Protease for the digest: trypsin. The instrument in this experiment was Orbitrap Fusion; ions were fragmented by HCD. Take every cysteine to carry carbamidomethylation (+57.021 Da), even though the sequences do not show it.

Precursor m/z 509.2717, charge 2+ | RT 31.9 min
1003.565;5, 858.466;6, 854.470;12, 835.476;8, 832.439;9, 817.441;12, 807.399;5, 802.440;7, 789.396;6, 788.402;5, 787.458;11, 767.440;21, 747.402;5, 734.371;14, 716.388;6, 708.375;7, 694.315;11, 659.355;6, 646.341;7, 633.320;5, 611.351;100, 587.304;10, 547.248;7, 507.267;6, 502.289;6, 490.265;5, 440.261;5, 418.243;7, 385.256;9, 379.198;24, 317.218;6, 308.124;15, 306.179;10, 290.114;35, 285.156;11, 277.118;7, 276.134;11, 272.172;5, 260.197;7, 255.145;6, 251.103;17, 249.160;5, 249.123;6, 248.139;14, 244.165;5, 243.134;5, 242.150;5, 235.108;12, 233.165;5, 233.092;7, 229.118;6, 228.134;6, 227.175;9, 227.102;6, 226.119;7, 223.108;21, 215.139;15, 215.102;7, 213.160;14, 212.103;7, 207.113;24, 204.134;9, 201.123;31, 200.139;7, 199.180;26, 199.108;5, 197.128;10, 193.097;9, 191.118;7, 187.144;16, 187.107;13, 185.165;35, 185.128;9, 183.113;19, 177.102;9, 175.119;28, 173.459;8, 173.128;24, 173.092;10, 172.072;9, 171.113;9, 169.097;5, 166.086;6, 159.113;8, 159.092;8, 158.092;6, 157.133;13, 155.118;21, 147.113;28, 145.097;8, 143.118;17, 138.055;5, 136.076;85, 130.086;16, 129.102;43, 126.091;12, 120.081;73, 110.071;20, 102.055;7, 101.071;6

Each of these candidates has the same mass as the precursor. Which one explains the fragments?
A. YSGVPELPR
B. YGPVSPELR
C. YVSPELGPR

Candidate A. Compare the matched b and y ions: 9 for A, 2 for B and 3 for C.

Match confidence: 99%
What each peak is:
immonium E 102.055
immonium Y 136.076
y_1-NH3 158.092
y_1 175.119
a_2 223.108
b_2-H2O 233.092
b_2 251.103
y_2-NH3 255.145
y_2 272.172
b_3-H2O 290.114
y_5^2+ 306.179
b_3 308.124
y_3 385.256
y_5 611.351
y_7 767.440
y_8 854.470